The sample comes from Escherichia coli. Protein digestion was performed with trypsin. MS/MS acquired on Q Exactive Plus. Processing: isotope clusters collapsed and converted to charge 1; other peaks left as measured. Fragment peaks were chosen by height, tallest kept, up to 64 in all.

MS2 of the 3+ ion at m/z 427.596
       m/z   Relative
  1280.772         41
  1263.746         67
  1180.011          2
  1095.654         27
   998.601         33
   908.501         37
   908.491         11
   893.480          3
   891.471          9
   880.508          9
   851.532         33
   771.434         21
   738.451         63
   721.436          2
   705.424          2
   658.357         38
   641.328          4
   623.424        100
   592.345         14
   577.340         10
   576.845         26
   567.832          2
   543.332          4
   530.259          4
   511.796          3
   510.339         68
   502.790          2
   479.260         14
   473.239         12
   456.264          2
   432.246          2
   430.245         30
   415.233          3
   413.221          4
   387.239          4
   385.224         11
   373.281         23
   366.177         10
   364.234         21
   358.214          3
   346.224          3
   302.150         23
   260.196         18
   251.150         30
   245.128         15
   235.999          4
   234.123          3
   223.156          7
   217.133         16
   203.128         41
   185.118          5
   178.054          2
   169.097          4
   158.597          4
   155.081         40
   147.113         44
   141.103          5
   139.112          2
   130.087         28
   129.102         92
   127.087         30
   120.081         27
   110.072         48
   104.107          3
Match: KGPFIDLHLLK
Est. probability: 99%
Other contenders: none
Calculated mass: 1279.7652 Da; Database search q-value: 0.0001; Organism: Escherichia coli; Precursor neutral mass: 1279.766 Da; Residues the ladder does not order: none
What each peak is:
y5+ 623.424
y1-H2O+ 129.102
y4+ 510.339
y6+ 738.451
H immonium 110.072
y1+ 147.113
prec+ 1280.772
int. GP 155.081
b6+ 658.357
b8+ 908.501
y7+ 851.532
y8+ 998.601
int. GP-CO 127.087
int. LH 251.150
b4+ 430.245
y1-NH3+ 130.087
F immonium 120.081
y9+ 1095.654
y10++ 576.845
y3+ 373.281
int. GPF 302.150
int. LHL 364.234
b7+ 771.434
y2+ 260.196
int. PF-CO 217.133
int. PF 245.128
int. IDLH 479.260
int. PFID 473.239
int. DLH 366.177
a8+ 880.508
b8-NH3+ 891.471
int. LH-CO 223.156
b6-NH3+ 641.328
b4-NH3+ 413.221
b2-NH3+ 169.097
b5+ 543.332
int. PFI 358.214
int. GPFI 415.233
b10++ 567.832